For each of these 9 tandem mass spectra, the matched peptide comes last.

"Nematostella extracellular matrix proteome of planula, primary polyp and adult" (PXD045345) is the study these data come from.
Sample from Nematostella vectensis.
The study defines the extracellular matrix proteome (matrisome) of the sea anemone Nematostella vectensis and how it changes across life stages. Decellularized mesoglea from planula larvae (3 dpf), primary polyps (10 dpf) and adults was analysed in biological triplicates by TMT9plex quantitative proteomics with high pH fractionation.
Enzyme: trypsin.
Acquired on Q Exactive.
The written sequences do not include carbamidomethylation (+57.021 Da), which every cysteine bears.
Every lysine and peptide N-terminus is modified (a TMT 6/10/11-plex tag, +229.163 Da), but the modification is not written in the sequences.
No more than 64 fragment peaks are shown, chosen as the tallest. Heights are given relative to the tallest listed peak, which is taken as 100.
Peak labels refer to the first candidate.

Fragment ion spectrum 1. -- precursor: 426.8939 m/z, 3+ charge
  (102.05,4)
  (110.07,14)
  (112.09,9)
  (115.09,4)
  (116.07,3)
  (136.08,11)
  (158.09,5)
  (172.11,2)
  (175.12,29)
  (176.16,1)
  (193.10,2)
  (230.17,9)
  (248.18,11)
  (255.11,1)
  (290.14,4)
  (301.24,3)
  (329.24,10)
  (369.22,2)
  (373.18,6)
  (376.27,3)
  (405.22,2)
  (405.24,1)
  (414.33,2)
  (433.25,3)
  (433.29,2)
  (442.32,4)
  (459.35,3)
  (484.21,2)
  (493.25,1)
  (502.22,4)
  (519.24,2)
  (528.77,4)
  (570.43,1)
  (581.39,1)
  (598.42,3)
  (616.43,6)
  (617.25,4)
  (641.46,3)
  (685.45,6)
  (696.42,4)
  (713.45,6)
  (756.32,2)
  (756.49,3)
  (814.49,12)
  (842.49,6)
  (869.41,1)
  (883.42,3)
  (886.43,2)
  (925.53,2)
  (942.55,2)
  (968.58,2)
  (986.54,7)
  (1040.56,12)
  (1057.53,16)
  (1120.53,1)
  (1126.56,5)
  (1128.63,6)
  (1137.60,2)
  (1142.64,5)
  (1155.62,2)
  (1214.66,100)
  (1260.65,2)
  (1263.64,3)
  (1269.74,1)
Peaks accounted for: {"102.05": "imm(E)", "112.09": "imm(R-NH3)", "158.09": "y1-NH3", "175.12": "y1", "230.17": "cleaved tag", "290.14": "y2", "301.24": "a1", "329.24": "b1", "373.18": "y3-CH4SO", "414.33": "a2", "442.32": "b2", "502.22": "y4-CH4SO", "570.43": "a3", "581.39": "b3-NH3", "598.42": "b3", "617.25": "y5-CH4SO", "685.45": "a4", "696.42": "b4-NH3", "713.45": "b4", "814.49": "a5", "842.49": "b5", "886.43": "y7-CH4SO", "925.53": "b6-CH4SO", "1040.56": "b7-CH4SO"}
Putative IDs:
- VIRDEM(ox)DR, 0.99
Molecular formula: C49[13C]4H92N15[15N]O18S; Theoretical neutral mass: 1277.6601 Da; Share of listed intensity explained: 38%

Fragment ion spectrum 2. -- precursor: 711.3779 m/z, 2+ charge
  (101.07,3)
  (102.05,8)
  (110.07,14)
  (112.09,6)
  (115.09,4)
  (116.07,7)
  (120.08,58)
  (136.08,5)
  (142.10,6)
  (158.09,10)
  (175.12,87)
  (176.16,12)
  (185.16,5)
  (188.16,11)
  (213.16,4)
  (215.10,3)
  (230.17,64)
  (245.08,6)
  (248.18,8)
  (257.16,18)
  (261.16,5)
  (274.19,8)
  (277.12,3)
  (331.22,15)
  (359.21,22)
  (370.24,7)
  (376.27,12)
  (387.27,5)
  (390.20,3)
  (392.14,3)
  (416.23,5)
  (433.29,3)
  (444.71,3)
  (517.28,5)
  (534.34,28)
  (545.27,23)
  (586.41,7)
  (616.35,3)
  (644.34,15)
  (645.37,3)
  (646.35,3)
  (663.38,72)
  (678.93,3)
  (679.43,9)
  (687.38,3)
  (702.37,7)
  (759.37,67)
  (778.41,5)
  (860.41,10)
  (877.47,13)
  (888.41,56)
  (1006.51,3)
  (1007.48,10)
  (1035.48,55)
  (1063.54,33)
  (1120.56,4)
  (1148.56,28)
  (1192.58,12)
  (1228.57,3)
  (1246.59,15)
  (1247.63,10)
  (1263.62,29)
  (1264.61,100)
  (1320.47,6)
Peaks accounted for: {"102.05": "imm(E)", "112.09": "imm(R-NH3)", "120.08": "imm(F)", "158.09": "y1-NH3", "175.12": "y1", "185.16": "internal LV-CO", "213.16": "internal LV", "215.10": "internal VD", "230.17": "cleaved tag", "245.08": "internal DE", "257.16": "y2-NH3", "261.16": "internal FL", "274.19": "y2", "277.12": "internal EF", "331.22": "a1", "359.21": "b1", "370.24": "y3-NH3", "387.27": "y3", "390.20": "internal EFL", "392.14": "internal DEF", "416.23": "b2", "517.28": "a3", "534.34": "y4", "545.27": "b3", "616.35": "a4", "644.34": "b4", "645.37": "y5-H2O", "646.35": "y5-NH3", "663.38": "y5", "702.37": "precursor-H2O++", "759.37": "b5", "778.41": "y6", "860.41": "a6", "877.47": "y7", "888.41": "b6", "1006.51": "y8", "1007.48": "a7", "1035.48": "b7", "1063.54": "y9", "1120.56": "a8", "1148.56": "b8", "1247.63": "b9"}
Putative IDs:
- EGEVDEFLVR, 0.99
Molecular formula: C60[13C]4H101N14[15N]O21; Theoretical neutral mass: 1420.7401 Da; Share of listed intensity explained: 74%

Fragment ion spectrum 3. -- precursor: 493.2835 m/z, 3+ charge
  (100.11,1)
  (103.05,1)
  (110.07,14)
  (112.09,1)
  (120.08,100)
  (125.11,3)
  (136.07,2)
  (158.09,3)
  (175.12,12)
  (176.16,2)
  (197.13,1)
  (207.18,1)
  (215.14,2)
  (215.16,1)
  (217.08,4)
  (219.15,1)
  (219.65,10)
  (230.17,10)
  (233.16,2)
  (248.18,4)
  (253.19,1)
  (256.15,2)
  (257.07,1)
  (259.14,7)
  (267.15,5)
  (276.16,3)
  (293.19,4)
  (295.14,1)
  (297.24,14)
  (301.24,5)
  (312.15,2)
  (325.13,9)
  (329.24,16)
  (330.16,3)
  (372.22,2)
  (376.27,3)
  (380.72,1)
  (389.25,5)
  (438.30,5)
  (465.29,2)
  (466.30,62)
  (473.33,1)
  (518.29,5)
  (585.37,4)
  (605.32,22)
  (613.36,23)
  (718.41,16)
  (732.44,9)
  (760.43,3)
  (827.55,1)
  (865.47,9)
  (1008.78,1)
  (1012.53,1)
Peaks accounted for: {"110.07": "imm(H)", "112.09": "imm(R-NH3)", "120.08": "imm(F)", "158.09": "y1-NH3", "175.12": "y1", "197.13": "internal IT-H2O", "215.14": "internal IT", "217.08": "internal SE", "230.17": "cleaved tag", "259.14": "y2-NH3", "267.15": "internal FF-CO", "276.16": "y2", "295.14": "internal FF", "301.24": "a1", "312.15": "internal LSE-H2O", "329.24": "b1", "330.16": "internal LSE", "372.22": "y3-NH3", "380.72": "b4++", "389.25": "y3", "438.30": "a2", "466.30": "b2", "518.29": "y4", "585.37": "a3", "605.32": "y5", "613.36": "b3", "718.41": "y6", "732.44": "a4", "760.43": "b4", "865.47": "y7", "1012.53": "y8"}
Putative IDs:
- VHFFLSEITR, 0.99
Molecular formula: C67[13C]4H109N16[15N]O17; Theoretical neutral mass: 1476.8292 Da; Share of listed intensity explained: 84%

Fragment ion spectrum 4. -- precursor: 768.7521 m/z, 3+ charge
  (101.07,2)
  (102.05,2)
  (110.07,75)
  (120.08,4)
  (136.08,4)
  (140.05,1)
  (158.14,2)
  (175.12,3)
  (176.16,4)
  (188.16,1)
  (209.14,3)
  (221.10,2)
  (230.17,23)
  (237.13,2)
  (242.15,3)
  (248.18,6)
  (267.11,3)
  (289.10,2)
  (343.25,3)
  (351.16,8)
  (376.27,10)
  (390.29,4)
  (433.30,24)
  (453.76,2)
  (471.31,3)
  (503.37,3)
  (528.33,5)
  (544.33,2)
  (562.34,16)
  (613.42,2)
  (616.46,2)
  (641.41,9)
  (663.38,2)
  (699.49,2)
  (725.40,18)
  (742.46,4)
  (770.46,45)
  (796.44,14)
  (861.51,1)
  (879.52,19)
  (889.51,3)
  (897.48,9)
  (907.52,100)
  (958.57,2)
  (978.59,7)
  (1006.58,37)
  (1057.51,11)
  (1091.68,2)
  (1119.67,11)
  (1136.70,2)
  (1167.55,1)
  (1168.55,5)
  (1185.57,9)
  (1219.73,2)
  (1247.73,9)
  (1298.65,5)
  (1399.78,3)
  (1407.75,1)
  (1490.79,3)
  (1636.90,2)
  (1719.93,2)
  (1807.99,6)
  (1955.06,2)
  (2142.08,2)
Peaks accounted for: {"101.07": "imm(Q)", "102.05": "imm(E)", "110.07": "imm(H)", "136.08": "imm(Y)", "209.14": "internal HV-CO", "230.17": "cleaved tag", "237.13": "internal HV", "242.15": "internal IQ", "267.11": "internal EH", "289.10": "internal QC", "343.25": "b1", "376.27": "y1", "433.30": "y2", "471.31": "b2", "528.33": "b3", "544.33": "y3-H2O", "562.34": "y3", "613.42": "a4", "641.41": "b4", "725.40": "y4", "742.46": "a5", "770.46": "b5", "796.44": "y5", "879.52": "a6", "889.51": "b6-H2O", "897.48": "y6", "907.52": "b6", "978.59": "a7", "1006.58": "b7", "1057.51": "y7", "1091.68": "a8", "1119.67": "b8", "1167.55": "y8-H2O", "1168.55": "y8-NH3", "1185.57": "y8", "1219.73": "a9", "1247.73": "b9", "1298.65": "y9", "1407.75": "b10", "1490.79": "b11-H2O"}
Putative IDs:
- LQGLEHVIQCTAYEGK, 0.99
Molecular formula: C96[13C]8H168N24[15N]2O30S; Theoretical neutral mass: 2303.2349 Da; Share of listed intensity explained: 88%

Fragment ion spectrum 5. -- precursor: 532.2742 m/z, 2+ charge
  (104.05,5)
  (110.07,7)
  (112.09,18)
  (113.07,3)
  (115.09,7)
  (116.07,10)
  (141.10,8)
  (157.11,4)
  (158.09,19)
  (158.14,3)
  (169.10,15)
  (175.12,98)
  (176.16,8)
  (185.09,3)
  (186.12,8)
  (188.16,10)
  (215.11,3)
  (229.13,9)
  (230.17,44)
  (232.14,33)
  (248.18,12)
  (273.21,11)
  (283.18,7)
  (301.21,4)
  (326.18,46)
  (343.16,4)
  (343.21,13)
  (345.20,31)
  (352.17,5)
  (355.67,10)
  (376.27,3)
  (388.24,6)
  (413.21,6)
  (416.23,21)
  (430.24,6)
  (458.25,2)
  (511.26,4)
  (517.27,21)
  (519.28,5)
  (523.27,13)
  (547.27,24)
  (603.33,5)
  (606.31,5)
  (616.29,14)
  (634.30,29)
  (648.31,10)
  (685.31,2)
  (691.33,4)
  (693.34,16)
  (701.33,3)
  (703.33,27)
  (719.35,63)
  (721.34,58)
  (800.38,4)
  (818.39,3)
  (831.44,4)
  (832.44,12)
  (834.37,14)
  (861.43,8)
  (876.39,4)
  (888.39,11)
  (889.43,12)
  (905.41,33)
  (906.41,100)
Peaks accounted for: {"104.05": "imm(M)", "112.09": "imm(R-NH3)", "141.10": "internal PA-CO", "157.11": "y1-H2O", "158.09": "y1-NH3", "169.10": "internal PA", "175.12": "y1", "185.09": "internal SP", "229.13": "y2-NH3", "230.17": "cleaved tag", "326.18": "y3-NH3", "343.16": "internal SSPA", "343.21": "y3", "345.20": "b1", "388.24": "a2", "413.21": "y4-NH3", "416.23": "b2", "430.24": "y4", "517.27": "y5", "519.28": "a3", "523.27": "precursor-H2O++", "547.27": "b3", "606.31": "a4", "616.29": "b4-H2O", "634.30": "b4", "648.31": "y6", "693.34": "a5", "701.33": "y7-H2O", "703.33": "b5-H2O", "719.35": "y7", "721.34": "b5", "800.38": "b6-H2O", "818.39": "b6", "861.43": "a7", "889.43": "b7"}
Putative IDs:
- DAMSSPAR, 0.99
Molecular formula: C40[13C]4H75N12[15N]O15S; Theoretical neutral mass: 1062.5331 Da; Share of listed intensity explained: 66%

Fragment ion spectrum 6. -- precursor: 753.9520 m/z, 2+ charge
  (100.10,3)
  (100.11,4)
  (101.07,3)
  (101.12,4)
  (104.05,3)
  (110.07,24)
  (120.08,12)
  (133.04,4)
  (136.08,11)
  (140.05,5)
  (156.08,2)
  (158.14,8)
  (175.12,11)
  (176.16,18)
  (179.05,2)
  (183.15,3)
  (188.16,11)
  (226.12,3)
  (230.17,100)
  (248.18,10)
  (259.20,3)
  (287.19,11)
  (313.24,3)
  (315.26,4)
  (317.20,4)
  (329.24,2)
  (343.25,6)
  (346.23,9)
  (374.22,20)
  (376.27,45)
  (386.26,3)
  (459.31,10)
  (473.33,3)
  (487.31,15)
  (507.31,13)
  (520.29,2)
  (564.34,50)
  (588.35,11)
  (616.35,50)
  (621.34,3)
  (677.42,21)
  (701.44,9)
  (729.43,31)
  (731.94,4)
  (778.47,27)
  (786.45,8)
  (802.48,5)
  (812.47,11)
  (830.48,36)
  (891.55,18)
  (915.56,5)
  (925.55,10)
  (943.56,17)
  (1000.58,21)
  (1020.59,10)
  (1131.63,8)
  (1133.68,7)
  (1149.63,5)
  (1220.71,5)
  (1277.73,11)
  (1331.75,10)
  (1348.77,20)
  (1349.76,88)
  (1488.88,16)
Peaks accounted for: {"104.05": "imm(M)", "230.17": "cleaved tag", "259.20": "a1", "287.19": "b1", "346.23": "a2", "374.22": "b2", "376.27": "y1", "459.31": "a3", "487.31": "b3", "507.31": "y2", "564.34": "y3", "588.35": "a4", "616.35": "b4", "677.42": "y4", "701.44": "a5", "729.43": "b5", "778.47": "y5", "802.48": "a6", "812.47": "b6-H2O", "830.48": "b6", "891.55": "y6", "915.56": "a7", "925.55": "b7-H2O", "943.56": "b7", "1000.58": "b8", "1020.59": "y7", "1131.63": "b9", "1133.68": "y8", "1220.71": "y9"}
Putative IDs:
- GSLELTIGMK, 0.99
Molecular formula: C61[13C]8H121N13[15N]2O19S; Theoretical neutral mass: 1505.8893 Da; Share of listed intensity explained: 64%

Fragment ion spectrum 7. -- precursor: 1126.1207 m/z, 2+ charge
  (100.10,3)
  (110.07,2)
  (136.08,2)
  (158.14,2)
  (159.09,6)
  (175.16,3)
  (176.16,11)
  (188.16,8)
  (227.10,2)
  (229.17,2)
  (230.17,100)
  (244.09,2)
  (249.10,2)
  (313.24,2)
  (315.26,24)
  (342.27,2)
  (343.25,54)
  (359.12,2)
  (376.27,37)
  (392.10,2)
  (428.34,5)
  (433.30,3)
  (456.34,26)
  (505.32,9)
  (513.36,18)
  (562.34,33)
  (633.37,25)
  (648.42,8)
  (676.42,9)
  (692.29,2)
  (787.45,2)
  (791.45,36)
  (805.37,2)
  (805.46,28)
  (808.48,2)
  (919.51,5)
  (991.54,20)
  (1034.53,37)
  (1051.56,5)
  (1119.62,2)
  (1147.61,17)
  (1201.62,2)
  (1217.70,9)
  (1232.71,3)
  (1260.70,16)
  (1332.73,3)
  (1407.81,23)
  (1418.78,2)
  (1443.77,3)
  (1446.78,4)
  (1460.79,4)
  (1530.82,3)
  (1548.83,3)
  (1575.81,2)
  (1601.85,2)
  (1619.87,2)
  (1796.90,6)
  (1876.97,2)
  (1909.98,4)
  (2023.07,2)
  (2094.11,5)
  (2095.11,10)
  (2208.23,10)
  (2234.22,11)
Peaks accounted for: {"136.08": "imm(Y)", "159.09": "imm(W)", "230.17": "cleaved tag", "244.09": "internal DQ", "315.26": "a1", "343.25": "b1", "359.12": "internal DQD", "376.27": "y1", "428.34": "a2", "456.34": "b2", "505.32": "y2", "513.36": "b3", "562.34": "y3", "633.37": "y4", "648.42": "a4", "676.42": "b4", "787.45": "y6-H2O", "791.45": "b5", "805.46": "y6", "919.51": "b6", "991.54": "y7", "1034.53": "b7", "1119.62": "a8", "1147.61": "b8", "1217.70": "y9", "1232.71": "a9", "1260.70": "b9", "1332.73": "y10", "1418.78": "a10", "1443.77": "y11-NH3", "1446.78": "b10", "1460.79": "y11", "1575.81": "y12", "1601.85": "b12-NH3"}
Putative IDs:
- LLGYDQDLLWTAAGEK, 0.99
Molecular formula: C98[13C]8H165N21[15N]2O30; Theoretical neutral mass: 2250.2302 Da; Share of listed intensity explained: 80%

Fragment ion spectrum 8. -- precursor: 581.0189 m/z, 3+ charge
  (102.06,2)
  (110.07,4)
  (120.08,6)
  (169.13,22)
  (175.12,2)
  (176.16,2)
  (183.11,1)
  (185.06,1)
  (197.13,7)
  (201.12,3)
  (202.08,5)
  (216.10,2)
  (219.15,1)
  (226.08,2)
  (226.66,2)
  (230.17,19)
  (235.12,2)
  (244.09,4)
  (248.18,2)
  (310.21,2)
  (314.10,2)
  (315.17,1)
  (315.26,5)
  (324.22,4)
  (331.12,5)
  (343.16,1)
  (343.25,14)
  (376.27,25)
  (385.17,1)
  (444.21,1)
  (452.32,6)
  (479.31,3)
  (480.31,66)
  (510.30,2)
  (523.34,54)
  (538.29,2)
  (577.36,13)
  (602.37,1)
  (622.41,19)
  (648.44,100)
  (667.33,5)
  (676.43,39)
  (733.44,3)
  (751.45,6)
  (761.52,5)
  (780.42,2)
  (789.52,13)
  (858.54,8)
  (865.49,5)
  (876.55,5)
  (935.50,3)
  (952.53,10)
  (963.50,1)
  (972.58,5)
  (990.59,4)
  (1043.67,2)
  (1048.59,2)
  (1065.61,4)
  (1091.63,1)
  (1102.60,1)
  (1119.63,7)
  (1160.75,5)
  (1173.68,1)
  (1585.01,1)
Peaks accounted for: {"102.06": "imm(E)", "110.07": "imm(H)", "120.08": "imm(F)", "169.13": "internal PV-CO", "183.11": "internal IS-H2O", "197.13": "internal PV", "201.12": "internal IS", "202.08": "internal SN", "216.10": "internal NE-CO", "226.08": "internal NE-H2O", "230.17": "cleaved tag", "235.12": "internal HP", "244.09": "internal NE", "310.21": "internal PVI", "315.17": "internal ISN", "315.26": "a1", "331.12": "internal SNE", "343.16": "internal NEV", "343.25": "b1", "376.27": "y1", "444.21": "internal ISNE", "452.32": "a2", "480.31": "b2", "523.34": "y2", "577.36": "b3", "622.41": "y3", "648.44": "a4", "676.43": "b4", "733.44": "y4-H2O", "751.45": "y4", "761.52": "a5", "789.52": "b5", "858.54": "b6-H2O", "865.49": "y5", "876.55": "b6", "935.50": "y6-NH3", "952.53": "y6", "972.58": "b7-H2O", "990.59": "b7", "1048.59": "y7-NH3", "1065.61": "y7", "1091.63": "a8", "1102.60": "b8-NH3", "1119.63": "b8"}
Putative IDs:
- IHPVISNEVFK, 0.99
Molecular formula: C76[13C]8H135N17[15N]2O20; Theoretical neutral mass: 1740.0340 Da; Share of listed intensity explained: 92%

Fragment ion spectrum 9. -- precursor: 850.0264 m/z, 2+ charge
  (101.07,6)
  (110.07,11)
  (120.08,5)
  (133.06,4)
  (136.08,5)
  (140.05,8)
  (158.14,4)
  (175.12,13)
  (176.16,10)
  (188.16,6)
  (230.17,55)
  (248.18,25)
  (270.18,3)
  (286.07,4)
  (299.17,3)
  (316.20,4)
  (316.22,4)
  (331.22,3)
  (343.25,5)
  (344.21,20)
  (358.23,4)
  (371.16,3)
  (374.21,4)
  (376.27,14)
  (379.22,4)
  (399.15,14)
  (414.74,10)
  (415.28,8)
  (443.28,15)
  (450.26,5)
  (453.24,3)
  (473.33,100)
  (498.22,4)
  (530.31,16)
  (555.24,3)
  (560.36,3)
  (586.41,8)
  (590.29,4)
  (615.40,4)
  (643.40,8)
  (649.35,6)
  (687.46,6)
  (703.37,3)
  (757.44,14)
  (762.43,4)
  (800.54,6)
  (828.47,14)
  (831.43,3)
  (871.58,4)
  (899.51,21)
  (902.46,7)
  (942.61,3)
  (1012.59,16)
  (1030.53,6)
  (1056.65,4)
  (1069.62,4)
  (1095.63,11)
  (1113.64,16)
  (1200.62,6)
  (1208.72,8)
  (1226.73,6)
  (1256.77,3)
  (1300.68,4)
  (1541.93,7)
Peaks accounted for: {"230.17": "cleaved tag", "299.17": "internal LNA", "316.22": "a1", "344.21": "b1", "376.27": "y1", "415.28": "a2", "443.28": "b2", "473.33": "y2", "530.31": "b3", "586.41": "y3", "615.40": "a4", "643.40": "b4", "687.46": "y4", "757.44": "b5", "800.54": "y5", "828.47": "b6", "871.58": "y6", "899.51": "b7", "942.61": "y7", "1012.59": "b8", "1056.65": "y8", "1095.63": "b9-H2O", "1113.64": "b9", "1208.72": "b10-H2O", "1226.73": "b10", "1256.77": "y10"}
Putative IDs:
- NVSLNAALTIPK, 0.99
Molecular formula: C71[13C]8H137N17[15N]2O21; Theoretical neutral mass: 1698.0446 Da; Share of listed intensity explained: 63%